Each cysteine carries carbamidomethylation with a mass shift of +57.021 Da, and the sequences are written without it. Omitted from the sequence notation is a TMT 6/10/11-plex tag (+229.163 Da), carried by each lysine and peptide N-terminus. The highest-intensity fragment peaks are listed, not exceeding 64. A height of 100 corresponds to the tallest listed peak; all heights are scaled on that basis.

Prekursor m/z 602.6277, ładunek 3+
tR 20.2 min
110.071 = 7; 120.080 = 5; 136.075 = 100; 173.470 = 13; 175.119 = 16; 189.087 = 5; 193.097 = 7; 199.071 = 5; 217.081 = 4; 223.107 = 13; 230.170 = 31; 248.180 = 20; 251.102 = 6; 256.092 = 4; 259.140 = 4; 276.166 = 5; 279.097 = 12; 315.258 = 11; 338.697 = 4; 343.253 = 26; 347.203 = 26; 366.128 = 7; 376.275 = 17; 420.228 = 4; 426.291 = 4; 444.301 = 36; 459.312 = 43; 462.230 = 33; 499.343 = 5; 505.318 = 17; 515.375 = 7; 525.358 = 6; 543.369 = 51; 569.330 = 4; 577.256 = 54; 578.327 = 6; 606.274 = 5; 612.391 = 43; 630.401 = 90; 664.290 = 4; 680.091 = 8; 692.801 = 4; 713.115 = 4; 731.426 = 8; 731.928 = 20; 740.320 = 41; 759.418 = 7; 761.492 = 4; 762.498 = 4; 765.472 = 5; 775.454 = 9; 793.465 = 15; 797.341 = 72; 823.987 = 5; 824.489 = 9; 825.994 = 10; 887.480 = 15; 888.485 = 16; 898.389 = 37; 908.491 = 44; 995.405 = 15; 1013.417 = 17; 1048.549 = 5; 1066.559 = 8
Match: ITVSYDTGYDDATR
Estimated probability: 99%
Modifications: only the fixed ones; Molecular formula: C75[13C]4H121N18[15N]O29; Error: -3.8 ppm; Cleavages seen: 13 of 13; Source protein: Uncharacterized protein (CTHT_0068470, G0SH28); Taxon: Chaetomium thermophilum; Specificity: one end was not made by the enzyme; Order taken from the database: none
Assigned peaks:
y1+: 175.119
y2+: 276.166
y3+: 347.203
y4+: 462.230
y5+: 577.256
y6+: 740.320
y7+: 797.341
y8+: 898.389
y9+: 1013.417
b1+: 343.253
b2+: 444.301
b3+: 543.369
b4+: 630.401
b5+: 793.465
b6+: 908.491
b8+: 1066.559
y2-NH3+: 259.140
y4-NH3++: 223.107
y9-H2O+: 995.405
b2-H2O+: 426.291
b3-H2O+: 525.358
b4-H2O+: 612.391
b5-H2O+: 775.454
b8-H2O+: 1048.549
a1+: 315.258
a3+: 515.375
a5+: 765.472
internal-DT-CO: 189.087
internal-DT-H2O: 199.071
internal-DT: 217.081
internal-SY: 251.102
internal-YD: 279.097
internal-SYD: 366.128
Imm-Y: 136.075
tag ion: 230.170

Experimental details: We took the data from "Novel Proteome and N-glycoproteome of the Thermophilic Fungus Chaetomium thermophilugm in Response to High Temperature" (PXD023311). The sample is from Thermochaetoides thermophila. Sample details: strain: CGMCC 3.17990; material: mycelium; medium: CCM medium; time: 3 days growth; temperature: 30, 50 and 55 °C mixed in one TMT set; fraction: 2. Digestion of the proteins employed trypsin. Instrument: Q Exactive Plus; fragmentation: HCD.